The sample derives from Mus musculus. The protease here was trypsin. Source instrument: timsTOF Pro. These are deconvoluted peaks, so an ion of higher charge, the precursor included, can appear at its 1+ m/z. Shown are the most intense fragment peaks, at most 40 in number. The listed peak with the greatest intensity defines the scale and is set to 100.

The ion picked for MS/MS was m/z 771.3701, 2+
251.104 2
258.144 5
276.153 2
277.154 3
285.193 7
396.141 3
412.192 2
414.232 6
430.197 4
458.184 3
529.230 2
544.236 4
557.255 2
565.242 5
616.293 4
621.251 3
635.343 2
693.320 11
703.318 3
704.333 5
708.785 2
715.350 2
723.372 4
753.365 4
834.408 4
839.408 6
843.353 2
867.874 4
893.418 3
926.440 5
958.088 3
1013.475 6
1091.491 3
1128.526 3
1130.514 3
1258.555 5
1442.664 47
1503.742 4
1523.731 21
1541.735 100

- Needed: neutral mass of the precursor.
  The value is 1540.726 Da, the product of (m/z − 1.00728) and 2.

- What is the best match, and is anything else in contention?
  1. VGKEDSSSTEFVEK [99%]

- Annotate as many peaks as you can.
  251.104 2 n/a
258.144 5 y2-H2O
276.153 2 y2
277.154 3 n/a
285.193 7 b3
396.141 3 n/a
412.192 2 n/a
414.232 6 b4
430.197 4 n/a
458.184 3 n/a
529.230 2 n/a
544.236 4 n/a
557.255 2 n/a
565.242 5 n/a
616.293 4 b6
621.251 3 n/a
635.343 2 n/a
693.320 11 y12++
703.318 3 b7
704.333 5 n/a
708.785 2 n/a
715.350 2 n/a
723.372 4 n/a
753.365 4 n/a
834.408 4 n/a
839.408 6 y7
843.353 2 n/a
867.874 4 n/a
893.418 3 n/a
926.440 5 y8
958.088 3 n/a
1013.475 6 y9
1091.491 3 n/a
1128.526 3 n/a
1130.514 3 n/a
1258.555 5 n/a
1442.664 47 y13
1503.742 4 n/a
1523.731 21 n/a
1541.735 100 n/a

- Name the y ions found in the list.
  y2, y7, y8, y9, y12 and y13.